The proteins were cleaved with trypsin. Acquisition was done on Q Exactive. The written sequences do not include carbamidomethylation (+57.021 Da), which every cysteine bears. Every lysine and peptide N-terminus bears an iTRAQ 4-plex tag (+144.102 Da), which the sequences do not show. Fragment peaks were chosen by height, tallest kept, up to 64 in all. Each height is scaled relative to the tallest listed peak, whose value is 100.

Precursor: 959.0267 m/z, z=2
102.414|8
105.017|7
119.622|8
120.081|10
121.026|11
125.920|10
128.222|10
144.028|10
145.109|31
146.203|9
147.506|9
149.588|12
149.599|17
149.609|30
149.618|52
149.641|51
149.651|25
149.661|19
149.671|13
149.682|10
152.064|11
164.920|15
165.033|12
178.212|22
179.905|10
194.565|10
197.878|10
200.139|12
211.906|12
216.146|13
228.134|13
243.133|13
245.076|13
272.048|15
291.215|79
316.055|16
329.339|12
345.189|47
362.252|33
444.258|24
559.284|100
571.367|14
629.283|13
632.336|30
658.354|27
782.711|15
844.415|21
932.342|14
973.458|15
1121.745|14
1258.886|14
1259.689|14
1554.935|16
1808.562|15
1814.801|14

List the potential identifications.
AEVDVADELLENLAK
Conf.: 0.99

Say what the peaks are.
559.284 b4 | 291.215 y1 | 345.189 b2 | 362.252 y2 | 145.109 whole tag | 658.354 b5 | 444.258 b3 | 844.415 b7 | 973.458 b8 | 1259.689 y10 | 571.367 y4-H2O | 216.146 b1

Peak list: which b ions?
b1, b2, b3, b4, b5, b7 and b8.

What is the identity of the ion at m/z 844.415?
Ion: b7. m/z: 844.415. Corresponds to the first 7 residues (AEVDVAD), charge 1+.

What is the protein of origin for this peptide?
Golgi to ER traffic protein 4 homolog (Get4, Q9D1H7), residues 96 to 110.